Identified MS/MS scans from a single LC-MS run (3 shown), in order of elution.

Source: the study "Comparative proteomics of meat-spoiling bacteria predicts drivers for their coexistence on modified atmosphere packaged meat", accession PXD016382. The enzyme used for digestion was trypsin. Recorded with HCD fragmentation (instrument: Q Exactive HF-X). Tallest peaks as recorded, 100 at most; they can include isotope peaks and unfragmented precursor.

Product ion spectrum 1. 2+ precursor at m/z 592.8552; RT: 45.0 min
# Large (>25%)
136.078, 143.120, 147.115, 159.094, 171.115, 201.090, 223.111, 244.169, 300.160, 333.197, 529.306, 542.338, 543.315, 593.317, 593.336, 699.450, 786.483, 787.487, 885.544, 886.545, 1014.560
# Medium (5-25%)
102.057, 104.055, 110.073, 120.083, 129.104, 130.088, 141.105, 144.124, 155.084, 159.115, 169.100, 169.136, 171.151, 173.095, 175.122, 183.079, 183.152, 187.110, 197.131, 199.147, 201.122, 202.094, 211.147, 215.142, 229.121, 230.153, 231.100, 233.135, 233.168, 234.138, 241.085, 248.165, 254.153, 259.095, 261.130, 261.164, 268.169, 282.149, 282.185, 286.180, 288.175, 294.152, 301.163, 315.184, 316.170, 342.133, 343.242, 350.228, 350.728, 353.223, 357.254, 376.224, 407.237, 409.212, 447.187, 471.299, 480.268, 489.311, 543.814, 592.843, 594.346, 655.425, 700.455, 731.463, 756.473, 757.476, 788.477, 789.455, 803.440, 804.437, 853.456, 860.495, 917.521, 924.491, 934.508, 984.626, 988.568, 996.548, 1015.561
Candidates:
  EAVVSPIIGATK [99%]
Elemental formula: C53H93N13O17
Backbone bonds with an ion: 8 of 11
Stretches of unproven order: E1-A2, P6-I7, G9-A10
Annotated peaks:
| m/z | ion |
|---|---|
| 147.115 | y1 |
| 248.165 | y2 |
| 376.224 | y4 |
| 489.311 | y5 |
| 699.450 | y7 |
| 350.228 | y7++ |
| 786.483 | y8 |
| 984.626 | y10 |
| 201.090 | b2 |
| 300.160 | b3 |
| 129.104 | y1-H2O |
| 130.088 | y1-NH3 |
| 230.153 | y2-H2O |
| 471.299 | y5-H2O |
| 183.079 | b2-H2O |
| 282.149 | b3-H2O |
| 102.057 | a1 |
| 173.095 | a2 |
| 268.169 | int(VVS-H2O) |
| 286.180 | int(VVS) |
| 202.094 | b2 isotope |
| 301.163 | b3 isotope |
| 350.728 | y7++ isotope |
| 700.455 | y7 isotope |
| 787.487 | y8 isotope |

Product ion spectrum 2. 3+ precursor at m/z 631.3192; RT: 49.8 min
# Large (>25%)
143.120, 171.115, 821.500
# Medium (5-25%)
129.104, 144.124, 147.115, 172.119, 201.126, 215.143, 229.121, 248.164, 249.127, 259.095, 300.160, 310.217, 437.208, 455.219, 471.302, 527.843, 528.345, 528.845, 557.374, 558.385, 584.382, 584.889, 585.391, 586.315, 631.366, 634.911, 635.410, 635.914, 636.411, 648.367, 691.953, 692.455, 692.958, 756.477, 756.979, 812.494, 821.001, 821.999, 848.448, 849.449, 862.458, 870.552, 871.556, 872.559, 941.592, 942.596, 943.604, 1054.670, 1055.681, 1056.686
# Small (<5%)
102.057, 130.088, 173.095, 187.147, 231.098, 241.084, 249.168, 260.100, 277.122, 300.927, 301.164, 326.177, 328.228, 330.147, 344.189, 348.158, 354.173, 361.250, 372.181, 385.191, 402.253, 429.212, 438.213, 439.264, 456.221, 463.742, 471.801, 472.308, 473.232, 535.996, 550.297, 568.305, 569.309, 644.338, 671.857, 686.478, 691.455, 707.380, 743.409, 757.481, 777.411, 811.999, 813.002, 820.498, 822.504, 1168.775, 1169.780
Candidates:
  EFAMATALNGM(+15.99)SLHGGLR [90%]
Elemental formula: C80H130N24O25S2
Backbone bonds with an ion: 5 of 17
Protein: Transketolase (tkt, A0A1D2K664)
Species: Brochothrix thermosphacta
Stretches of unproven order: E1-F2, T6-H14, G15-R18
Annotated peaks:
| m/z | ion |
|---|---|
| 402.253 | y4 |
| 671.857 | y13++ |
| 707.380 | y14++ |
| 277.122 | b2 |
| 348.158 | b3 |
| 463.742 | y9-NH3++ |
| 330.147 | b3-H2O |
| 102.057 | a1 |
| 249.127 | a2 |

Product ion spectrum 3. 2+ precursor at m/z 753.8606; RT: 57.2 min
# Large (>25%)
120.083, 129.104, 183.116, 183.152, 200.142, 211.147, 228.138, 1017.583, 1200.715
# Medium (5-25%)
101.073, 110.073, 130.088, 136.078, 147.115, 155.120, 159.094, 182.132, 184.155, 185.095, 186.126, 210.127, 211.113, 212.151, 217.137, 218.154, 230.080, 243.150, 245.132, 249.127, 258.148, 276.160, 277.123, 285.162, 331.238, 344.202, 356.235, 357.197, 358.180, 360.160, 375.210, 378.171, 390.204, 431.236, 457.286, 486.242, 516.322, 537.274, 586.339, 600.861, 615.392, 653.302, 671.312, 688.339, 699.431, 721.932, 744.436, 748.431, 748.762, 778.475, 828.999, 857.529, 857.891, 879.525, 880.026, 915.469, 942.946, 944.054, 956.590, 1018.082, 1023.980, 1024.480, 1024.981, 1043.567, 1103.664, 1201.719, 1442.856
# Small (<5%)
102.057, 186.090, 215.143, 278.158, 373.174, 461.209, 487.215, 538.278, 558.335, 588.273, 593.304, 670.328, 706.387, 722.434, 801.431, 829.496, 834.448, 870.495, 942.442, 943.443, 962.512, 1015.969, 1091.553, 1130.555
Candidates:
  DNWEQQLTDVMK [90%]
Elemental formula: C64H99N17O23S
Backbone bonds with an ion: 8 of 11
Protein: Uncharacterized protein (CNY62_02430, A0A1D2K9N0)
Species: Brochothrix thermosphacta
Stretches of unproven order: D1-N2, T8-V10
Annotated peaks:
| m/z | ion |
|---|---|
| 147.115 | y1 |
| 278.158 | y2 |
| 593.304 | y5 |
| 706.387 | y6 |
| 834.448 | y7 |
| 962.512 | y8 |
| 1091.553 | y9 |
| 230.080 | b2 |
| 129.104 | y1-H2O |
| 130.088 | y1-NH3 |
| 537.274 | y9-H2O++ |
| 101.073 | imm. Q |
| 102.057 | imm. E |
| 159.094 | imm. W |